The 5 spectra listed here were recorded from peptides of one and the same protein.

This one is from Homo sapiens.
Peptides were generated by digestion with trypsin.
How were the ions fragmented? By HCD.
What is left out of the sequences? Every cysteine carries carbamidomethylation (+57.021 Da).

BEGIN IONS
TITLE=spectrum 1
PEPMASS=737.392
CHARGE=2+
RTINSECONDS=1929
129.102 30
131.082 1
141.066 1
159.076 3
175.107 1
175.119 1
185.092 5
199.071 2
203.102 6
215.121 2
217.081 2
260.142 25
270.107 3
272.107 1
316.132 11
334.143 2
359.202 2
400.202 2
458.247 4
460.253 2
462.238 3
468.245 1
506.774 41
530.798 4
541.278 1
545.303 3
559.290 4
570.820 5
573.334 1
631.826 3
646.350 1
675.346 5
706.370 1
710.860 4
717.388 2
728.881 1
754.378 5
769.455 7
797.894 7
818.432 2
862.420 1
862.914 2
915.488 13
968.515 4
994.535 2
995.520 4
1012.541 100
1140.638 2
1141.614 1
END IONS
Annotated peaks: [(175.119, "y(1) +R"), (545.303, "y(5)"), (646.350, "y(6) +T"), (717.388, "y(7) +A"), (818.432, "y(8) +T"), (915.488, "y(9) +P"), (458.247, "y(9) 2+"), (1012.541, "y(10) +P"), (506.774, "y(10) 2+"), (1140.638, "y(11) +K"), (570.820, "y(11) 2+"), (203.102, "b(2) +TT"), (334.143, "b(3) +M"), (462.238, "b(4) +K"), (559.290, "b(5) +P"), (994.535, "y(10)-H2O"), (995.520, "y(10)-NH3"), (185.092, "b(2)-H2O"), (316.132, "b(3)-H2O"), (541.278, "b(5)-H2O"), (175.107, "a(2)"), (728.881, "parent-NH3 2+"), (260.142, "int. MK"), (468.245, "int. PPTAT")]
Suggested sequence: TTMKPPTATPTTAR
Conf.: 99%

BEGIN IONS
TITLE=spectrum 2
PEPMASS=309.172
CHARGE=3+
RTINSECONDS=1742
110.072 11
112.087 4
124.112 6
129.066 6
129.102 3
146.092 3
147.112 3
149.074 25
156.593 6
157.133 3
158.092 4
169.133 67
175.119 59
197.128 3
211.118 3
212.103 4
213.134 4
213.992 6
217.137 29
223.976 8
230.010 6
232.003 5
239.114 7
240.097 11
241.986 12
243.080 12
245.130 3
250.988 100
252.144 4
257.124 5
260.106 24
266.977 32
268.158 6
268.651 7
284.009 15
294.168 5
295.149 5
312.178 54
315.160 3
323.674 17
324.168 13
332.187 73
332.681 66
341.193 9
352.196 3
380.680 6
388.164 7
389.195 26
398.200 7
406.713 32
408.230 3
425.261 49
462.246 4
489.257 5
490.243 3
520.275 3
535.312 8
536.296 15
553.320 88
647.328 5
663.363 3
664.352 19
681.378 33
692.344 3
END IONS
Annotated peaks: [(175.119, "y(1) +R"), (312.178, "y(2) +H"), (156.593, "y(2) 2+"), (425.261, "y(3) +L"), (213.134, "y(3) 2+"), (553.320, "y(4) +Q"), (681.378, "y(5) +Q"), (341.193, "y(5) 2+"), (406.713, "y(6) 2+ +M"), (245.130, "b(2) +LM"), (158.092, "y(1)-NH3"), (294.168, "y(2)-H2O"), (295.149, "y(2)-NH3"), (535.312, "y(4)-H2O"), (536.296, "y(4)-NH3"), (268.651, "y(4)-NH3 2+"), (664.352, "y(5)-NH3"), (332.681, "y(5)-NH3 2+"), (398.200, "y(6)-NH3 2+"), (217.137, "a(2)"), (257.124, "int. QQ"), (260.106, "int. MQ"), (388.164, "int. MQQ"), (110.072, "H immonium"), (112.087, "R-NH3 immonium")]
Suggested sequence: LMQQLHR
Conf.: 99%

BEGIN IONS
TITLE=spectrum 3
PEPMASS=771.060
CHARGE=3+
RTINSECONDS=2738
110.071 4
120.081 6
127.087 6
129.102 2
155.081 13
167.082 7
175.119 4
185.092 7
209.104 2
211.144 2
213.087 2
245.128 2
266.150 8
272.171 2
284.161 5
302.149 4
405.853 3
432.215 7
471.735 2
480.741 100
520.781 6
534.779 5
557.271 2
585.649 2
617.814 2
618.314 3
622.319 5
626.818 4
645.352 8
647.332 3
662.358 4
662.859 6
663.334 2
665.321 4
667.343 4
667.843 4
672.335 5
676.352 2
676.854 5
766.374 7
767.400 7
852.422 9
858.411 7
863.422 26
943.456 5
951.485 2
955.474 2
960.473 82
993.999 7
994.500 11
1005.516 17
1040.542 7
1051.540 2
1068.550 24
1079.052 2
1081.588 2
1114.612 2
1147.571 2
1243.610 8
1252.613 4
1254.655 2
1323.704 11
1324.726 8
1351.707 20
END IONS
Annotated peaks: [(175.119, "y(1) +R"), (665.321, "y(6)"), (766.374, "y(7) +T"), (863.422, "y(8) +P"), (432.215, "y(8) 2+"), (960.473, "y(9) +P"), (480.741, "y(9) 2+"), (622.319, "y(12) 2+ +PSV"), (1005.516, "y(19) 2+"), (1079.052, "y(20) 2+ +F"), (155.081, "b(2) +GP"), (302.149, "b(3) +F"), (858.411, "b(8)"), (955.474, "b(9) +P"), (1068.550, "b(10) +L"), (534.779, "b(10) 2+"), (626.818, "b(12) 2+ +PS"), (1351.707, "b(13) +V"), (676.352, "b(13) 2+"), (245.128, "y(2)-NH3"), (943.456, "y(9)-NH3"), (471.735, "y(9)-H2O 2+"), (617.814, "b(12)-H2O 2+"), (618.314, "b(12)-NH3 2+"), (667.343, "b(13)-H2O 2+"), (667.843, "b(13)-NH3 2+"), (127.087, "a(2)"), (1323.704, "a(13)"), (167.082, "int. PS-H2O"), (185.092, "int. PS"), (211.144, "int. PL"), (213.087, "int. DP"), (266.150, "int. PSV-H2O"), (284.161, "int. PSV"), (557.271, "int. PTSRD"), (120.081, "F immonium")]
Suggested sequence: GPFPTSRDPLPSVPPTTTNSSR
Conf.: 99%

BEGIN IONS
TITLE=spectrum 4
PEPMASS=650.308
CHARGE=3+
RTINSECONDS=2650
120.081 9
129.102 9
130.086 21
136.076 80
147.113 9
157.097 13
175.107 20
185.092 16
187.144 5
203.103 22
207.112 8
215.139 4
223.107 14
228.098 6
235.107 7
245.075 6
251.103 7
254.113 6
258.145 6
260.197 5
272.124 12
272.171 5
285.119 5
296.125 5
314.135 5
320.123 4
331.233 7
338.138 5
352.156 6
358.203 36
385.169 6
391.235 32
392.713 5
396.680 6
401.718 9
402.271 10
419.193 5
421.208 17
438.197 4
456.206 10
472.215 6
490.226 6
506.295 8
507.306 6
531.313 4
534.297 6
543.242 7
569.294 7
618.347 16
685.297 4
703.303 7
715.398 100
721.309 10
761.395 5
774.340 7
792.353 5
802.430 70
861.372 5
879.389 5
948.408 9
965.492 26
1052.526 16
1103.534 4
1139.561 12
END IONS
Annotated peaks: [(147.113, "y(1) +K"), (260.197, "y(2) +L"), (331.233, "y(3) +A"), (402.271, "y(4) +A"), (531.313, "y(5) +E"), (618.347, "y(6) +S"), (715.398, "y(7) +P"), (358.203, "y(7) 2+"), (802.430, "y(8) +S"), (401.718, "y(8) 2+"), (965.492, "y(9) +Y"), (1052.526, "y(10) +S"), (1139.561, "y(11) +S"), (203.103, "b(2) +TT"), (129.102, "y(1)-H2O"), (130.086, "y(1)-NH3"), (392.713, "y(8)-H2O 2+"), (185.092, "b(2)-H2O"), (272.124, "b(3)-H2O"), (419.193, "b(4)-H2O"), (490.226, "b(5)-H2O"), (721.309, "b(8)-H2O"), (792.353, "b(9)-H2O"), (879.389, "b(10)-H2O"), (175.107, "a(2)"), (207.112, "int. SF-CO"), (223.107, "int. SY-CO"), (235.107, "int. SF"), (251.103, "int. SY"), (296.125, "int. PSE-H2O"), (314.135, "int. PSE"), (385.169, "int. PSEA"), (456.206, "int. PSEAA"), (569.294, "int. PSEAAL"), (120.081, "F immonium"), (136.076, "Y immonium")]
Suggested sequence: TTSFAGSSASSYSPSEAALK
Conf.: 99%

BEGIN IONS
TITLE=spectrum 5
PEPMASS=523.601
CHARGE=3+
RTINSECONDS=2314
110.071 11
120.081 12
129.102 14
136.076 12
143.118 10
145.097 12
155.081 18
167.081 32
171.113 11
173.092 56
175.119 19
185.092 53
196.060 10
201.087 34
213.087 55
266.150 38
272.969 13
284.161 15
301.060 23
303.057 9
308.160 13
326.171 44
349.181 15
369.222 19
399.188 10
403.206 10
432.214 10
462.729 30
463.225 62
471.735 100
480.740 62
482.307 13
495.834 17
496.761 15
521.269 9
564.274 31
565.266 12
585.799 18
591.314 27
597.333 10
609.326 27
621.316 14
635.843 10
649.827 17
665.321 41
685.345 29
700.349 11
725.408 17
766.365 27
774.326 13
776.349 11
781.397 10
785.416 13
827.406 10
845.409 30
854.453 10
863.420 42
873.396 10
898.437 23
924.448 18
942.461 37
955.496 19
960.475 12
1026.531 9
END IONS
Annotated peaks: [(175.119, "y(1) +R"), (349.181, "y(3) +SS"), (463.225, "y(4) +N"), (564.274, "y(5) +T"), (665.321, "y(6) +T"), (766.365, "y(7) +T"), (863.420, "y(8) +P"), (432.214, "y(8) 2+"), (960.475, "y(9) +P"), (480.740, "y(9) 2+"), (213.087, "b(2) +DP"), (326.171, "b(3) +L"), (609.326, "b(6) +PSV"), (845.409, "y(8)-H2O"), (942.461, "y(9)-H2O"), (471.735, "y(9)-H2O 2+"), (521.269, "y(10)-H2O 2+"), (308.160, "b(3)-H2O"), (591.314, "b(6)-H2O"), (785.416, "b(8)-H2O"), (185.092, "a(2)"), (266.150, "int. PSV-H2O"), (284.161, "int. PSV")]
Suggested sequence: DPLPSVPPTTTNSSR
Conf.: 99%

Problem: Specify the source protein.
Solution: Mucin-20 (MUC20, Q8N307).

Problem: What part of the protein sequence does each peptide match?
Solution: TTSFAGSSASSYSPSEAALK (563-582), GPFPTSRDPLPSVPPTTTNSSR (598-619), DPLPSVPPTTTNSSR (605-619), TTMKPPTATPTTAR (634-647), LMQQLHR (684-690).

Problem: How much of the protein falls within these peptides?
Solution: Out of 709 residues, 63; that is 9%.